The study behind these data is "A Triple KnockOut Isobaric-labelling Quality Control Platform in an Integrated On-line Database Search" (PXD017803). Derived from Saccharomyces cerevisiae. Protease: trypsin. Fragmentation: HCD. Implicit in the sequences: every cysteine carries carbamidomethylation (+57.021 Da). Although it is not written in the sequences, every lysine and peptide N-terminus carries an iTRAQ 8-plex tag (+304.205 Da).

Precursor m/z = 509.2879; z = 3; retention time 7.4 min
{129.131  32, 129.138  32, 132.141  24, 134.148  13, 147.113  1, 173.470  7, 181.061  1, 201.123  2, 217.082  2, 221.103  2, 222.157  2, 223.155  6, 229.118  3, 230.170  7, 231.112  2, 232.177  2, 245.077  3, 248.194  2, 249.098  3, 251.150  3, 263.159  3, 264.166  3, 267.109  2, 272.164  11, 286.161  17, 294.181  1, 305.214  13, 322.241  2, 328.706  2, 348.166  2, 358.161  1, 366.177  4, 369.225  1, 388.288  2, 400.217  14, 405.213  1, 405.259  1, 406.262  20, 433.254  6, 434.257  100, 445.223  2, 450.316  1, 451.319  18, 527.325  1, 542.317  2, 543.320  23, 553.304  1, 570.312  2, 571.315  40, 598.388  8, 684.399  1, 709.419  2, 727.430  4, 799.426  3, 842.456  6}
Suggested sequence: EHIDEFK
Match confidence: firm, 99%
Monoisotopic mass: 1524.8398 Da
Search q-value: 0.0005
Precursor neutral mass: 1524.842 Da
Order not fixed by the main ion series: none
Annotated peaks:
int. ID-CO 201.123
int. DE-CO 217.082
int. HI-CO 223.155
int. ID 229.118
int. DE 245.077
int. HI 251.150
b2²⁺ 286.161
intact tag 305.214
int. IDE 358.161
int. HID 366.177
b4²⁺ 400.217
a1 406.262
b1 434.257
y1 451.319
a2 543.320
b2-H2O 553.304
b2 571.315
y2 598.388
b3 684.399
y3-H2O 709.419
y3 727.430
b4 799.426
y4 842.456